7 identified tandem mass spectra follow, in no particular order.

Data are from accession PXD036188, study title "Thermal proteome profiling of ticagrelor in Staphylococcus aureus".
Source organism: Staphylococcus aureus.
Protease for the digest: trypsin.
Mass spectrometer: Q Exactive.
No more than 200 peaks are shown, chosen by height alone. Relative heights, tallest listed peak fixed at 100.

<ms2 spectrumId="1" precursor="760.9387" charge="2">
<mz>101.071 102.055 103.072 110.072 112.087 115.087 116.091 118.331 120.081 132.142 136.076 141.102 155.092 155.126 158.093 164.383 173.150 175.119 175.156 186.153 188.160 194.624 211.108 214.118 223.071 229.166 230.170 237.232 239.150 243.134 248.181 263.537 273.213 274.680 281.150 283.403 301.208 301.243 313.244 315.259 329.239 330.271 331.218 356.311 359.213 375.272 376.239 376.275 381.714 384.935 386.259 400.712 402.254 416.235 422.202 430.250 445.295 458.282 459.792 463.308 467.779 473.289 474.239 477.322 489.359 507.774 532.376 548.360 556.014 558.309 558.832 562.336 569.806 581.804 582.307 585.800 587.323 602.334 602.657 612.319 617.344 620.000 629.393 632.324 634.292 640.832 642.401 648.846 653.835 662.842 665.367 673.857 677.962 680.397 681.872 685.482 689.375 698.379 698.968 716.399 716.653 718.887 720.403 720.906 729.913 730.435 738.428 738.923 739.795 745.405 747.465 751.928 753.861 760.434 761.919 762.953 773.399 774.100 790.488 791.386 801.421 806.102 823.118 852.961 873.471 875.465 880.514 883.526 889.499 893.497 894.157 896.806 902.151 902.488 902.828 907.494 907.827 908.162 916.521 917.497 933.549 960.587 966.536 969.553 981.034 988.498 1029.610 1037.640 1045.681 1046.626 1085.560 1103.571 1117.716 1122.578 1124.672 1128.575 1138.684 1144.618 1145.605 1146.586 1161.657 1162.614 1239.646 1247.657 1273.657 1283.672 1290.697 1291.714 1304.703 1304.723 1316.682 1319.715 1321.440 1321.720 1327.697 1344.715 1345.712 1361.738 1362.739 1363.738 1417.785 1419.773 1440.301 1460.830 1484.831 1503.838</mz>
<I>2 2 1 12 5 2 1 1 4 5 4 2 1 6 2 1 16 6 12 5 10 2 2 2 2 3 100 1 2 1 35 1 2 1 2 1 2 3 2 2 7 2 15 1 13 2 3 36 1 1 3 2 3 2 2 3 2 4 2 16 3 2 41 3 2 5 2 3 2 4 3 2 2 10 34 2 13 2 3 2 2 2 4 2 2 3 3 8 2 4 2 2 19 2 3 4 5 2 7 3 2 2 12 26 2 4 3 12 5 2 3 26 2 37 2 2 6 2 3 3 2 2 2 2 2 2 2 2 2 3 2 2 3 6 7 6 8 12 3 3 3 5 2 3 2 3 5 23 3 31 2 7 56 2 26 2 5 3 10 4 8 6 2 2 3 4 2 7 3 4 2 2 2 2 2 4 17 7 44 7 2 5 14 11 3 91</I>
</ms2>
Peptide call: (+229.16)-EDLWTNRK(+229.16) isolated at M+1
Conf.: 0.99
Other possibilities: nothing close
Share of listed intensity explained: 28%
Fragment matches: Imm-E = 102.055, Imm-R-NH3 = 112.087, tag ion = 230.170, a1 = 331.218, b1 = 359.213, y1 = 376.275, b2 = 474.239, y2 = 532.376, b3 = 587.323, y3-NH3 = 629.393, y4-NH3 = 730.435, a4 = 745.405, y4 = 747.465, p-NH3^2 = 751.928, p^2 = 760.434, b4 = 773.399, y5-NH3 = 916.521, y5 = 933.549, b6 = 988.498, y6-NH3 = 1029.610, y6 = 1046.626, y7-NH3 = 1144.618, y7 = 1161.657

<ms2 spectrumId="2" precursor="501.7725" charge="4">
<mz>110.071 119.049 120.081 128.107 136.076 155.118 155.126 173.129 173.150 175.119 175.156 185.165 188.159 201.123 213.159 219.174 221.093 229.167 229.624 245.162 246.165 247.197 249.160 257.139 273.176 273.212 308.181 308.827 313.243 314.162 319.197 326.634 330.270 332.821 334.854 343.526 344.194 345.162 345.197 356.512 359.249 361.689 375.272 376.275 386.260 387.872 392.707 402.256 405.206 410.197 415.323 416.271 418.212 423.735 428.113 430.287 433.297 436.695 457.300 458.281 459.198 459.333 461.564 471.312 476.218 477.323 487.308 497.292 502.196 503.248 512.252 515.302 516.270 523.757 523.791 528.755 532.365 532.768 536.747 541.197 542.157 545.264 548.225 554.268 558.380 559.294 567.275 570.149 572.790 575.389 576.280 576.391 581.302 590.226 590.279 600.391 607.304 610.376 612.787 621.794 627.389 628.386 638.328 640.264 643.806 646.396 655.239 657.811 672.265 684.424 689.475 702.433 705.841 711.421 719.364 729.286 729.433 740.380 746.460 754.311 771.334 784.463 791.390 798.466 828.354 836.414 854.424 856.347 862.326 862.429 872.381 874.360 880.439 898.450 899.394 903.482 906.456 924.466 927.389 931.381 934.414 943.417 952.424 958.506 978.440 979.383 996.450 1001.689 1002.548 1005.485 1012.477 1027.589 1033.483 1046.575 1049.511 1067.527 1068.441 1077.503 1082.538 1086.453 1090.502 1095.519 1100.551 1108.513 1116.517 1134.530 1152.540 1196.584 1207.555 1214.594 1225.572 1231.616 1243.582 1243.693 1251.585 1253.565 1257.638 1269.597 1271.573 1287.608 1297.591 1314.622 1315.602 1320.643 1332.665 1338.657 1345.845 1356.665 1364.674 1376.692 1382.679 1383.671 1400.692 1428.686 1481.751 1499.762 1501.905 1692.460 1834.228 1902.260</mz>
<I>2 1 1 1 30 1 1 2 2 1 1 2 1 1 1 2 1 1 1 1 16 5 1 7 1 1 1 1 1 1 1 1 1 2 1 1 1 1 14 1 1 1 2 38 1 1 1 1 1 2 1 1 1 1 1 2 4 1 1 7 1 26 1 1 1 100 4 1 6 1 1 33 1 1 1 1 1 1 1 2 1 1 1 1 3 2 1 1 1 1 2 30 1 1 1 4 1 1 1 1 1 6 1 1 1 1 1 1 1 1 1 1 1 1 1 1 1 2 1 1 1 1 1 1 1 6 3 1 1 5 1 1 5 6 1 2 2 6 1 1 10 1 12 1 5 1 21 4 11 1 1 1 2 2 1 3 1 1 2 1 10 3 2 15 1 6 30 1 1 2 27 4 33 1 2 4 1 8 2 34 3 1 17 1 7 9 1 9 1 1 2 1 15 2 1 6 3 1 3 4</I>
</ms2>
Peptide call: (+229.16)-DLGITNDVGYIVTK(+229.16), carrying a calcium ion in place of two protons (+37.947 Da) at an undetermined site
Conf.: 0.90
Other possibilities: nothing close
Fragment matches: Imm-Y = 136.076, int. VT-CO = 173.129, int. IV-CO = 185.165, int. VT = 201.123, int. IV = 213.159, int. GY = 221.093, b1 = 345.197, y1-NH3 = 359.249, y1 = 376.275, a2 = 430.287, b2 = 458.281, y2 = 477.323, a3 = 487.308, b3-H2O = 497.292, b3 = 515.302, y3-H2O = 558.380, y8-NH3^2 = 572.790, y3 = 576.391, y8^2 = 581.302, a4 = 600.391, b4-H2O = 610.376, b4 = 628.386, y9^2 = 638.328, y4 = 689.475, b5-H2O = 711.421, b5 = 729.433, b7-H2O = 978.440, b7 = 996.450, a8 = 1067.527, b8-H2O = 1077.503, b8 = 1095.519, b9-H2O = 1134.530, b9 = 1152.540, y9-H2O = 1257.638, a10 = 1287.608, b10-H2O = 1297.591, b10 = 1315.602, y10 = 1376.692, a11 = 1400.692, b11 = 1428.686

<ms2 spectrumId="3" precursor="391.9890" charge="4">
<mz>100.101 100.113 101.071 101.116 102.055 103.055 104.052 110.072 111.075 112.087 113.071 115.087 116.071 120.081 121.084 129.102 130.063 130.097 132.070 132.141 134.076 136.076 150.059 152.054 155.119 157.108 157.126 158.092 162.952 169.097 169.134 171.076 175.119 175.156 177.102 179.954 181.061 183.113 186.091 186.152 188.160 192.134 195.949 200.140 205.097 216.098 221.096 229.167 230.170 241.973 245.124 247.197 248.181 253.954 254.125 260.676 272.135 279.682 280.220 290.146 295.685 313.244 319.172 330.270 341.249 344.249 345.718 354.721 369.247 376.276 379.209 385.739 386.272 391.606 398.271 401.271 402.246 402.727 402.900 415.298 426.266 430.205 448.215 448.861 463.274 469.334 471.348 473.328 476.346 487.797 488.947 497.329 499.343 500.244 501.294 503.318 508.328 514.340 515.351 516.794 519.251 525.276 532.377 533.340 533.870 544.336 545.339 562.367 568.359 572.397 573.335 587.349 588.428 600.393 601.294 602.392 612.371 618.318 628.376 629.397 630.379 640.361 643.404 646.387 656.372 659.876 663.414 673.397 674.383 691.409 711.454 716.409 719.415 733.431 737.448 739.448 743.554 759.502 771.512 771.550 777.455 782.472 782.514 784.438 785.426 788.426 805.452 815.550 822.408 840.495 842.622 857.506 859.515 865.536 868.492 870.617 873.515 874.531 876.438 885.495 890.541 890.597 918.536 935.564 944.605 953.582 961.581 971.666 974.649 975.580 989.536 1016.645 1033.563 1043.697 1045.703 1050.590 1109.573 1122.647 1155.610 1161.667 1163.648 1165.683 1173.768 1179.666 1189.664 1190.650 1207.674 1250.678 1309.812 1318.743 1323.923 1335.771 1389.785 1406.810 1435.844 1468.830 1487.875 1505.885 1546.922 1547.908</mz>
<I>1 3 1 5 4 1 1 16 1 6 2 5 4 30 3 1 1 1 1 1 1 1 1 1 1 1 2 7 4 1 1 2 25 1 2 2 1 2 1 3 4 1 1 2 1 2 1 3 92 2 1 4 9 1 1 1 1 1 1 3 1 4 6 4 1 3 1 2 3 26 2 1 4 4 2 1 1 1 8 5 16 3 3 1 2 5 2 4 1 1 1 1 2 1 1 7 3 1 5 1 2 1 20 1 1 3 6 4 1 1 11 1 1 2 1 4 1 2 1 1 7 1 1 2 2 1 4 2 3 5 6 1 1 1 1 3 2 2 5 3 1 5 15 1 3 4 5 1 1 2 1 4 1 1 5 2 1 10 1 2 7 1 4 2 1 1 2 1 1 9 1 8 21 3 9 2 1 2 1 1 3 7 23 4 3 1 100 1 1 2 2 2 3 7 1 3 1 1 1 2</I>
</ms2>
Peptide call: (+229.16)-RGFTNIN(+0.98)RK(+229.16)
Conf.: 0.99
Other possibilities: nothing close
Error: +1.1 ppm
Share of listed intensity explained: 37%
Fragment matches: Imm-R-NH3 = 112.087, Imm-F = 120.081, Imm-F M+1 = 121.084, tag ion = 230.170, b3^2 = 295.685, y1 = 376.276, b1 = 386.272, a2 = 415.298, b2-NH3 = 426.266, y2-NH3 = 515.351, y2 = 532.377, a3 = 562.367, b3-NH3 = 573.335, y3-H2O = 629.397, y3-NH3 = 630.379, a4 = 663.414, b4-H2O = 673.397, b4-NH3 = 674.383, b4 = 691.409, a5 = 777.455, b5-NH3 = 788.426, b5 = 805.452, y5-NH3 = 857.506, y5 = 874.531, a6 = 890.541, b6 = 918.536, y6 = 975.580, b7 = 1033.563, y7 = 1122.647, y8-H2O = 1161.667, y8 = 1179.666, b8 = 1189.664

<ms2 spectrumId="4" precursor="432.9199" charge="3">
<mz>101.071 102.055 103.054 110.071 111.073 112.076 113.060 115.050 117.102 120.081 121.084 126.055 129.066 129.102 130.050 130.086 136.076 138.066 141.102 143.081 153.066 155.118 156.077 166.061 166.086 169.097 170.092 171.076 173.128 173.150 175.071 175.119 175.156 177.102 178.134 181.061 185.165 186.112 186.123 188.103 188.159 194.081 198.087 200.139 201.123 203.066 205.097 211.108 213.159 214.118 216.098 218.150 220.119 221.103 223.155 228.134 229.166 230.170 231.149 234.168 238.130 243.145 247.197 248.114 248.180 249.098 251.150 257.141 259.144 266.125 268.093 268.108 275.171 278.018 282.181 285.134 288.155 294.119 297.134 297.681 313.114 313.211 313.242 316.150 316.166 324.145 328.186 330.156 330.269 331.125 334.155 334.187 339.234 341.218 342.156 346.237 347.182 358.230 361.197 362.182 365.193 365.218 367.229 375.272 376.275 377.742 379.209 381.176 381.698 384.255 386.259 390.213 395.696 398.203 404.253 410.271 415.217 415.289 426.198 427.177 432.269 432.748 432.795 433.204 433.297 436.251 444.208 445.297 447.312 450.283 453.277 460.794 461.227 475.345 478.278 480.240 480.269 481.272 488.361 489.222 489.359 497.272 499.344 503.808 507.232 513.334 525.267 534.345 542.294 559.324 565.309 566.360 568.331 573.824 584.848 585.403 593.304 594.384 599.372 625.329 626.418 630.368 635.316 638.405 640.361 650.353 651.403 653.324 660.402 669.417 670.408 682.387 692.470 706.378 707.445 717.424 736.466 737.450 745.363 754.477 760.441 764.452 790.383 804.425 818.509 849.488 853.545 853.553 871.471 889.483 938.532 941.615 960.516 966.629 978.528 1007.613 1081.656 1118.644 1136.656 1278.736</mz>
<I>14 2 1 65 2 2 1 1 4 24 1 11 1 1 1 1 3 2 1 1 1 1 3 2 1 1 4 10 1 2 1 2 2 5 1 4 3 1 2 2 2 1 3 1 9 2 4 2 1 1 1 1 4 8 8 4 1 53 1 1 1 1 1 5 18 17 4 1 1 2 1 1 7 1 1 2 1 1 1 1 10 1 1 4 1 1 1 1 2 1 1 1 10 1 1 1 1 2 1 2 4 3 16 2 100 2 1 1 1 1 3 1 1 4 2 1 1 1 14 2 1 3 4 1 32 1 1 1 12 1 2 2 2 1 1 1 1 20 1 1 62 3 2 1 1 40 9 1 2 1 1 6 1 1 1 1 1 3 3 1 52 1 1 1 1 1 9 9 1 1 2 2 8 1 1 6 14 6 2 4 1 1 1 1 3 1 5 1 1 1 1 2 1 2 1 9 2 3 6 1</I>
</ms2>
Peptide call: QSDLVQHIK(+229.16)
Conf.: 0.99
Other possibilities: nothing close
Error: -1.7 ppm
Share of listed intensity explained: 50%
Fragment matches: a1 = 101.071, Imm-H = 110.071, Imm-H M+1 = 111.073, int. SD-CO = 175.071, int. LV-CO = 185.165, a2 = 188.103, b2-H2O = 198.087, int. VQ-CO = 200.139, int. SD = 203.066, int. LV = 213.159, b2 = 216.098, int. HI-CO = 223.155, int. VQ = 228.134, tag ion = 230.170, int. QH-CO = 238.130, int. HI = 251.150, int. QH = 266.125, b3-H2O = 313.114, int. SDL = 316.150, int. DLV = 328.186, b3 = 331.125, int. LVQ = 341.218, int. VQH = 365.193, y1 = 376.275, y4^2 = 377.742, int. QHI = 379.209, b7-H2O^2 = 395.696, int. SDLV = 415.217, b4-H2O = 426.198, b4-NH3 = 427.177, b4 = 444.208, int. LVQH = 478.278, y2 = 489.359, b5-H2O = 525.267, y8^2 = 584.848, y3 = 626.418, b6-H2O = 653.324, y4-H2O = 736.466, y4-NH3 = 737.450, y4 = 754.477, b7-H2O = 790.383, y5 = 853.545, y6 = 966.629, y7 = 1081.656

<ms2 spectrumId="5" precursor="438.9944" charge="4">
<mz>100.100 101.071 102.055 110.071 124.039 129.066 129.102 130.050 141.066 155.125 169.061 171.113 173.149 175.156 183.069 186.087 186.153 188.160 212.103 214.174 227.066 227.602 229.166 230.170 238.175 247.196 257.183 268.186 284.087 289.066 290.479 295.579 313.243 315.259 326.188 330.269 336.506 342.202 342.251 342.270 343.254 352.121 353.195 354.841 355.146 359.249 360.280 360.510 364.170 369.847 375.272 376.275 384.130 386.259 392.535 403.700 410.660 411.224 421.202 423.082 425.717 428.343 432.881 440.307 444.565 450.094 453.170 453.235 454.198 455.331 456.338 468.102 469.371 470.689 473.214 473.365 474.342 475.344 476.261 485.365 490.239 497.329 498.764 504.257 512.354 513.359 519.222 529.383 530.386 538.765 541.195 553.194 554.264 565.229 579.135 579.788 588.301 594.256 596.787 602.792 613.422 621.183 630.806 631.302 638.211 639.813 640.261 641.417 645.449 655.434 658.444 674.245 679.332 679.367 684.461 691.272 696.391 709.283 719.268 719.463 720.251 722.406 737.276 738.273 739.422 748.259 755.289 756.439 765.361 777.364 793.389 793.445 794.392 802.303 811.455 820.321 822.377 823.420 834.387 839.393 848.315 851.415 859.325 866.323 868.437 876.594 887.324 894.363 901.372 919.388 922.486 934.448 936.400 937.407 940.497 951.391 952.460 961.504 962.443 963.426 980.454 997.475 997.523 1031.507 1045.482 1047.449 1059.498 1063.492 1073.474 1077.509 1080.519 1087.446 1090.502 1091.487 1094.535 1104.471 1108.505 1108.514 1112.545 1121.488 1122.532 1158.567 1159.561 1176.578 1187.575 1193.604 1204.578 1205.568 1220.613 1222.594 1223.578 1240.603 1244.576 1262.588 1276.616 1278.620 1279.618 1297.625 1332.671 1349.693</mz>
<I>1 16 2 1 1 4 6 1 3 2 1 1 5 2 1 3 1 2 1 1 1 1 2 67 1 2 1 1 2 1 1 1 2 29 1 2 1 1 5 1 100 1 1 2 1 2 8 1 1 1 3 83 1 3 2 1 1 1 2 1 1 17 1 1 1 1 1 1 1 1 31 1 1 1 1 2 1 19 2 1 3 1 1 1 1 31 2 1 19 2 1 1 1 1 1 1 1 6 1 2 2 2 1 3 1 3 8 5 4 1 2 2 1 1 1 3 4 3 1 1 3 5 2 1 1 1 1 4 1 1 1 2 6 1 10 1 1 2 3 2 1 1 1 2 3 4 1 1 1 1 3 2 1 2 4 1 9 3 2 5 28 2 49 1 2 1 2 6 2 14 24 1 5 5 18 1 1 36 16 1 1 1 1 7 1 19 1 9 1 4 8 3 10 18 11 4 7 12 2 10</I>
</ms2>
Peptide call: (+229.16)-LIGQDGEQIGVK(+229.16) with a calcium ion in place of two protons (+37.947 Da) (unlocalised)
Conf.: 0.90
Other possibilities: nothing close
Fragment matches: Imm-Q = 101.071, int. IG = 171.113, int. GQ = 186.087, tag ion = 230.170, y2^2 = 238.175, a1 = 315.259, b1 = 343.254, y1-NH3 = 359.249, y1 = 376.275, a2 = 428.343, b2 = 456.338, int. QDGE(+37.95) = 468.102, y2 = 475.344, a3 = 485.365, b3 = 513.359, a4 = 613.422, b4 = 641.417, y4 = 645.449, b5-NH3 = 739.422, b5 = 756.439, y6-H2O = 922.486, y6 = 940.497, a7 = 952.460, b7-H2O = 962.443, b7-NH3 = 963.426, b7 = 980.454, y7 = 997.523, a8 = 1080.519, b8-H2O = 1090.502, b8-NH3 = 1091.487, y8-H2O = 1094.535, b8 = 1108.514, y8 = 1112.545, b9-NH3 = 1204.578, y9-H2O = 1222.594, y9-NH3 = 1223.578, y9 = 1240.603, b10 = 1278.620, y10-H2O = 1279.618, y10 = 1297.625

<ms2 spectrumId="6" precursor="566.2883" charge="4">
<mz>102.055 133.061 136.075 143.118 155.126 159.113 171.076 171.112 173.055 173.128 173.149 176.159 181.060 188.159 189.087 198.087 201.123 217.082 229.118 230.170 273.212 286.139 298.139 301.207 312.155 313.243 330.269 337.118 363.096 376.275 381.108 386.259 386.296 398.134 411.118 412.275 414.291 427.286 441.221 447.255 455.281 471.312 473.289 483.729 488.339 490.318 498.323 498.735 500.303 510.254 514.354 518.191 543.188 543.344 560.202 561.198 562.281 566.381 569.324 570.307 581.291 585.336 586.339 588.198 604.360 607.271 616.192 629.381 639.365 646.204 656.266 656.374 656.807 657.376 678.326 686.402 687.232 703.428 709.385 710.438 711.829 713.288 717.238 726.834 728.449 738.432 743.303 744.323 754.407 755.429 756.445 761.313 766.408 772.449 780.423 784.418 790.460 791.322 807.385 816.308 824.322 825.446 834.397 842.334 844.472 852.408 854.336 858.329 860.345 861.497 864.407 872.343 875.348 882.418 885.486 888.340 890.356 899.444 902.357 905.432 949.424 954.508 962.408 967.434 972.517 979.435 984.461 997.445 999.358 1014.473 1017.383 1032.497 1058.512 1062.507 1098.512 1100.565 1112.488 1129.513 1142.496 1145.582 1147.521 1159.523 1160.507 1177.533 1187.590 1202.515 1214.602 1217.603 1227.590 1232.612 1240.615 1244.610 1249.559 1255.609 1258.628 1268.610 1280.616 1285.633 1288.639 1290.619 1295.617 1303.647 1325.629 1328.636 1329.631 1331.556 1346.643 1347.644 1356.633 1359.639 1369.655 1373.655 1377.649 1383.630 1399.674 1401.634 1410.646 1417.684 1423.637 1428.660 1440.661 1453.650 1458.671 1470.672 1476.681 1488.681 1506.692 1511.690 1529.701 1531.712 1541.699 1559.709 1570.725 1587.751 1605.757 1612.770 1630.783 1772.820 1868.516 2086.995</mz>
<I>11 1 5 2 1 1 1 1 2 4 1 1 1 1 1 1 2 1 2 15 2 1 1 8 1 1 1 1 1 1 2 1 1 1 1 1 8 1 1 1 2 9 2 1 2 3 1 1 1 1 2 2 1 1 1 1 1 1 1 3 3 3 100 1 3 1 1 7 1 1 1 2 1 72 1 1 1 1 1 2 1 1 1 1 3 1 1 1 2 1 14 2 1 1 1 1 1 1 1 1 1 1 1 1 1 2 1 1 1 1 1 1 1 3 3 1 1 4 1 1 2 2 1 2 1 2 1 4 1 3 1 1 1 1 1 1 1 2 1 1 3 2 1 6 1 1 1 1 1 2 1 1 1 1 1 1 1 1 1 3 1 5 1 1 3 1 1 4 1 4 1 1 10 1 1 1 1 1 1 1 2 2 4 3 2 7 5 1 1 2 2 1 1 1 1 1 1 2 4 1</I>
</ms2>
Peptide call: (+229.16)-ALGDAVESIYDASVNK(+229.16)N, carrying a calcium ion in place of two protons (+37.947 Da) at an undetermined site
Conf.: 0.90
Other possibilities: nothing close
Fragment matches: Imm-E = 102.055, y1 = 133.061, Imm-Y = 136.075, int. LG-CO = 143.118, int. LG = 171.112, int. GD = 173.055, int. SI-CO = 173.128, int. ES-CO = 189.087, int. SI = 201.123, int. ES = 217.082, int. VE = 229.118, tag ion = 230.170, a1 = 273.212, int. LGD = 286.139, b1 = 301.207, a2 = 386.296, int. D(+37.95)ASV = 411.118, b2 = 414.291, b3 = 471.312, y2-NH3 = 473.289, y2 = 490.318, y7-H2O^2 = 498.735, b4 = 586.339, y3 = 604.360, a5 = 629.381, b5-H2O = 639.365, b5 = 657.376, y4-NH3 = 686.402, y4 = 703.428, a6 = 728.449, b6-H2O = 738.432, b6 = 756.445, y5-H2O = 772.449, y5 = 790.460, y6-NH3 = 844.472, y6 = 861.497, b7 = 885.486, b8-H2O = 954.508, b8 = 972.517, y7-NH3 = 997.445, y7 = 1014.473, y8-H2O = 1159.523, y8-NH3 = 1160.507, y8 = 1177.533, y9 = 1290.619, y10-H2O = 1359.639, y10 = 1377.649, b11-H2O = 1383.630, b11 = 1401.634, y11-H2O = 1488.681, y11 = 1506.692, a13 = 1531.712, b13-H2O = 1541.699, b13 = 1559.709, y12-H2O = 1587.751, y12 = 1605.757, b15 = 1772.820

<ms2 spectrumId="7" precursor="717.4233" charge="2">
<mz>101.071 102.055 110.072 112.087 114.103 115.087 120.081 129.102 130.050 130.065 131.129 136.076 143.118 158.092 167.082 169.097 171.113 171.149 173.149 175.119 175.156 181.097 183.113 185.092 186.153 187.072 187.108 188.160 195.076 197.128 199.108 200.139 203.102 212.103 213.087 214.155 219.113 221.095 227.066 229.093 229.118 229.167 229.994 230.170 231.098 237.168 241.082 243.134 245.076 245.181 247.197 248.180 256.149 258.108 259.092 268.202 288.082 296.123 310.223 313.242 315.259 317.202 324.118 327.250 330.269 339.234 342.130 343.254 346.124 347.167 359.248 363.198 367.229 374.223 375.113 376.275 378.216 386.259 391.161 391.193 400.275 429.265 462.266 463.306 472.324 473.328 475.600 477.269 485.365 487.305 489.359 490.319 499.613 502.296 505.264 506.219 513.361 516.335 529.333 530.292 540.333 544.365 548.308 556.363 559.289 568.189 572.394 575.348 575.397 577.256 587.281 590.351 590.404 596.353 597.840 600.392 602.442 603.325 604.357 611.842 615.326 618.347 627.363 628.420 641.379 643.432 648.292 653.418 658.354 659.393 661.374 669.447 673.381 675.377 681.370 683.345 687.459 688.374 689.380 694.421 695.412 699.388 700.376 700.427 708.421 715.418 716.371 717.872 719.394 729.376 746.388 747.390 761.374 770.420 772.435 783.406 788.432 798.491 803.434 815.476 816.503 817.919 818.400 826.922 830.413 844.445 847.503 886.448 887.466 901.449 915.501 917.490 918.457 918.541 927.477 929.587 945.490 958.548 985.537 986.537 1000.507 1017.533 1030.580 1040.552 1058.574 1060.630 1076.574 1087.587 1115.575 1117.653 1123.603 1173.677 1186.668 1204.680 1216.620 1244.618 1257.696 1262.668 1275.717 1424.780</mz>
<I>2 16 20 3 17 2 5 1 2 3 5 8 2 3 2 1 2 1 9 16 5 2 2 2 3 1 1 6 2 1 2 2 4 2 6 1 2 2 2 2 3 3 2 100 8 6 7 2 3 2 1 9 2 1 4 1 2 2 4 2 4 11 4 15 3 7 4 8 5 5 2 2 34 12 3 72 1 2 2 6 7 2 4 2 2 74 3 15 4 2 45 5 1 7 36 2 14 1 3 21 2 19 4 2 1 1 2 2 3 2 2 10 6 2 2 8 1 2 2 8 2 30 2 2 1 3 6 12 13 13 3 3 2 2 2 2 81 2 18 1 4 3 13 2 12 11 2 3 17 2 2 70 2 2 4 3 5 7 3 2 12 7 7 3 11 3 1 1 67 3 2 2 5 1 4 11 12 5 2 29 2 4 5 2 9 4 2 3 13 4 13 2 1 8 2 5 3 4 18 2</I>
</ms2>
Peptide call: (+229.16)-SGMLEPTIK(+229.16)
Conf.: 0.99
Other possibilities: nothing close
Error: -3.1 ppm
Share of listed intensity explained: 40%
Fragment matches: Imm-E = 102.055, tag ion = 230.170, b1 = 317.202, y1-NH3 = 359.248, b2 = 374.223, y1 = 376.275, a3 = 477.269, y2 = 489.359, b3 = 505.264, y3-H2O = 572.394, a4 = 590.351, y3 = 590.404, b4 = 618.347, y4-H2O = 669.447, y4 = 687.459, p-H2O^2 = 708.421, a5 = 719.394, b5-H2O = 729.376, b5 = 747.390, y5-H2O = 798.491, y5 = 816.503, b6 = 844.445, a7 = 917.490, b7-H2O = 927.477, y6 = 929.587, b7 = 945.490, a8 = 1030.580, b8 = 1058.574, y7 = 1060.630, y8 = 1117.653